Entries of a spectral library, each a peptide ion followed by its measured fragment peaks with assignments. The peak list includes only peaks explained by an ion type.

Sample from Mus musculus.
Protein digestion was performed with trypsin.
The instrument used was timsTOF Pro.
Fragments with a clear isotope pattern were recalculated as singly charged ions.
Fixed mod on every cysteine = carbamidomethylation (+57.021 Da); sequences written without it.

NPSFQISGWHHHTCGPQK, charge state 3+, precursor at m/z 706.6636
281.120[0.016] b3-H2O
429.173[0.025] b4-NH3
482.729[0.023] y8++
569.264[0.017] b10-NH3++
574.262[0.020] b5
636.294[0.058] y16+++
827.377[0.029] y7
953.943[0.115] y16++
986.437[0.028] b17++
1101.503[0.067] y9
1344.600[0.131] y11
1431.632[0.328] y12
1544.712[0.236] y13
1655.754[0.119] y14-NH3
1672.771[0.291] y14
1819.839[0.373] y15
1888.849[0.039] y16-H2O
2003.928[0.457] y17
2117.966[1.000] precursor
Match confidence: 99%